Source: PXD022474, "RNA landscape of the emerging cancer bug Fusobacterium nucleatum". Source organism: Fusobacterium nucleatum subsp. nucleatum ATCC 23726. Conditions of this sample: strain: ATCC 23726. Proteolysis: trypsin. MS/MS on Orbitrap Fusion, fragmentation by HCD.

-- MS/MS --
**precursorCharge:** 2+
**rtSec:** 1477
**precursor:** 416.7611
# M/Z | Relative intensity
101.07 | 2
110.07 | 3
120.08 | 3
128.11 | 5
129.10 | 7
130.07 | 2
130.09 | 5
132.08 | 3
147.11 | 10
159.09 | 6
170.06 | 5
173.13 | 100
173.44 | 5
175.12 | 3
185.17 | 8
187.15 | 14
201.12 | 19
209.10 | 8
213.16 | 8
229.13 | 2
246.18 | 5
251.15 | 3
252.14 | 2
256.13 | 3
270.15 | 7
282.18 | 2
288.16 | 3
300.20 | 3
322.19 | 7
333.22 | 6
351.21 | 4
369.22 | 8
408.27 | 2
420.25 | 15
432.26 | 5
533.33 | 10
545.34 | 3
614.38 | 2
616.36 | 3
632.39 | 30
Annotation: y1 +K at 147.11, y2 +V at 246.18, y3 +S at 333.22, y4 +S at 420.25, y5 +L at 533.33, b2 +SI at 201.12, b3 +V at 300.20, y1-H2O at 129.10, y1-NH3 at 130.09, b3-H2O at 282.18, a2 at 173.13, internal IV-CO at 185.17, internal IV at 213.16, internal LSS-H2O at 270.15, internal LSS at 288.16
Possible peptides:
- SIVLSSVK 50%
- SIVISSVK 50%
The I/L forms fit the peaks equally well.
Measured neutral mass: 831.508 Da